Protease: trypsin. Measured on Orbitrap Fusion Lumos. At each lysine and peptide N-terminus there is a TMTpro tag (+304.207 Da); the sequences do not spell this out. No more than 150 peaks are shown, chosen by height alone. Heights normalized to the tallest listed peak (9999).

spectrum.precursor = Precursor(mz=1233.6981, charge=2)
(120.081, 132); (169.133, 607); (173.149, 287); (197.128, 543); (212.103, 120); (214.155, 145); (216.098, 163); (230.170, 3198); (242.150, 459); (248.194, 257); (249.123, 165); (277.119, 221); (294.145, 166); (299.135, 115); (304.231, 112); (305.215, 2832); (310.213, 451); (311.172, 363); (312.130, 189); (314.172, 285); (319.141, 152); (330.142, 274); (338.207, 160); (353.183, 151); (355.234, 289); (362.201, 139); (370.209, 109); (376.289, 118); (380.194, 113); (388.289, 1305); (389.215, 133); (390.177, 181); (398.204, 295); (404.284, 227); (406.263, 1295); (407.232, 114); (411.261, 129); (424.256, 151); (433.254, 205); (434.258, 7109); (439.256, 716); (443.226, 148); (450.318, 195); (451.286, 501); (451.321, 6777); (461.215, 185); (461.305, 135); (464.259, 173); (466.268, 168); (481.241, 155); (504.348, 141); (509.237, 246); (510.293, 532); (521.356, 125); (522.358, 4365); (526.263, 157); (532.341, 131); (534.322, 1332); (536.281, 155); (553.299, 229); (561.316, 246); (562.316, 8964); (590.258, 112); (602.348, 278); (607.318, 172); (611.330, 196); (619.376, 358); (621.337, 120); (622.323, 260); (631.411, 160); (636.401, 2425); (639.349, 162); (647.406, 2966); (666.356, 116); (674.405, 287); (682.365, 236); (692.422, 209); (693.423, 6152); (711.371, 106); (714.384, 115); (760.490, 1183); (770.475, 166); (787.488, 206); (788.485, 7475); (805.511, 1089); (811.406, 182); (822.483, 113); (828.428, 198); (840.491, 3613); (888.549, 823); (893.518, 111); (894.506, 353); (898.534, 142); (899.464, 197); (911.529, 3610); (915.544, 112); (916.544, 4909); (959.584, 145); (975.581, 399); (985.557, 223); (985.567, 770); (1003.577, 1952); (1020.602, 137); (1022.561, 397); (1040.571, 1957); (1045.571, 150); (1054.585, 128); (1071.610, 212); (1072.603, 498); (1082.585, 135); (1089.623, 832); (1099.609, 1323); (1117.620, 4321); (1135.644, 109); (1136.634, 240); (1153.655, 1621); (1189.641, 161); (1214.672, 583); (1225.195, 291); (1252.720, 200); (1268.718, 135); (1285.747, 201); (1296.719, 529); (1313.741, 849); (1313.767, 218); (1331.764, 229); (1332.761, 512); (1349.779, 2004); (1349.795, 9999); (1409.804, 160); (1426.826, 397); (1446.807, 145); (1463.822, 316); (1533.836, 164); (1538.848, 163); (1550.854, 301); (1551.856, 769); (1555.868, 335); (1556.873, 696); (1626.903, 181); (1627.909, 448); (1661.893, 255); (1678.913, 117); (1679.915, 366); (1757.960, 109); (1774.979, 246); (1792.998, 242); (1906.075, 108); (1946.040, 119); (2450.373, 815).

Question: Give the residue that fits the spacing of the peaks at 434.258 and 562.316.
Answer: The residue mass of glutamine (Q) is 128.059, which matches the gap of 128.058.

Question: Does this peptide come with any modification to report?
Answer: None.

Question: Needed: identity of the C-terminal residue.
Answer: K, lysine.

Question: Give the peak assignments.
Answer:
451.321	y1 +K
522.358	y2 +A
636.401	y3 +N
693.423	y4 +G
840.491	y5 +F
911.529	y6 +A
1040.571	y7 +E
1153.655	y8 +L
1252.720	y9 +V
1349.779	y10 +P
1463.822	y11 +N
1550.854	y12 +S
1678.913	y13 +Q
434.258	b1 +E
562.316	b2 +Q
788.485	b4 +LL
916.544	b5 +Q
1003.577	b6 +S
1117.620	b7 +N
1214.672	b8 +P
1313.741	b9 +V
1426.826	b10 +L
1555.868	b11 +E
1626.903	b12 +A
504.348	y2-18
619.376	y3-17
894.506	y6-17
1022.561	y7-18
1135.644	y8-18
1136.634	y8-17
1331.764	y10-18
1332.761	y10-17
1446.807	y11-17
1533.836	y12-17
1661.893	y13-17
1774.979	y14-17
770.475	b4-18
898.534	b5-18
985.567	b6-18
1099.609	b7-18
1296.719	b9-17
1409.804	b10-17
1538.848	b11-17
406.263	a1
534.322	a2
647.406	a3
760.490	a4
888.549	a5
975.581	a6
1089.623	a7
1285.747	a9
1225.195	precursor-17^2
169.133	internal PV-28
197.128	internal PV
212.103	internal NP
214.155	internal QL-28
216.098	internal QS
242.150	internal QL
299.135	internal SNP
310.213	internal PVL
311.172	internal NPV
312.130	internal QSN-18
314.172	internal LEA
319.141	internal FGN
330.142	internal QSN
355.234	internal QLL
390.177	internal AFGN
398.204	internal SNPV
424.256	internal NPVL
439.256	internal PVLE
443.226	internal LQSN
510.293	internal PVLEA
120.081	immonium F
305.215	whole tag

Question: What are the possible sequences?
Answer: {"EQLLQSNPVLEAFGNAK": "confident, 99%"}

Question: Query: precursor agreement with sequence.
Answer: Theoretical m/z = 1233.6960, thus error = +1.7 ppm.